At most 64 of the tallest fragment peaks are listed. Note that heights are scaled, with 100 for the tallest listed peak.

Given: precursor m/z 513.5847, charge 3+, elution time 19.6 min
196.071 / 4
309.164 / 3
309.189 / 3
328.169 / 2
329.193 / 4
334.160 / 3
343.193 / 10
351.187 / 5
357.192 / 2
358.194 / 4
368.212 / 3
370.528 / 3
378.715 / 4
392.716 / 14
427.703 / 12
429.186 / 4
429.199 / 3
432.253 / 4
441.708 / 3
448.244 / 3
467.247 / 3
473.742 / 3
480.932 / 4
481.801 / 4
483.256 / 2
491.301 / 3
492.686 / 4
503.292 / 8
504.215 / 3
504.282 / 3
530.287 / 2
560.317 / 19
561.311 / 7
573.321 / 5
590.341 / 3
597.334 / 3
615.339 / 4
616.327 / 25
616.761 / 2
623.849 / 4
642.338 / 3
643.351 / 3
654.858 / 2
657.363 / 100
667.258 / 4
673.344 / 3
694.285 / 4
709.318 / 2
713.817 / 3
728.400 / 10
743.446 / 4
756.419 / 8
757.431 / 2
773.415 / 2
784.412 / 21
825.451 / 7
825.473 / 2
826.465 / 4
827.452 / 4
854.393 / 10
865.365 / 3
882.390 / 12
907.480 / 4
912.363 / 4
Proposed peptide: GHRPVS[+79.9663]PAPGASGLR (prob. 99%)
Elemental formula: C62H104N23O21P | Monoisotopic mass: 1537.7515 Da | Precursor error: -12.5 ppm | Bond coverage: 8 of 14 | Observed mass: 1537.732 Da
Peak labels:
y4 432.253
y5 503.292
y6 560.317
y7 657.363
y7 2+ 329.193
y8 728.400
y9 825.451
b3 351.187
b4 448.244
b8 882.390
b8 2+ 441.708
y13-H3PO4 2+ 623.849
b3-NH3 334.160
b5-NH3 530.287
b6-H3PO4 616.327
b7-H3PO4 2+ 357.192
b8-H3PO4 784.412
b8-NH3 865.365
b8-H3PO4 2+ 392.716
a8 854.393
precursor-H3PO4 3+ 480.932
int. PGASGL 483.256

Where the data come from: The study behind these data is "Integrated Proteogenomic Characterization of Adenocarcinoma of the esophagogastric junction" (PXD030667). The sample analysed here came from Homo sapiens. enzyme=trypsin. The mass spectrometer was autoflex.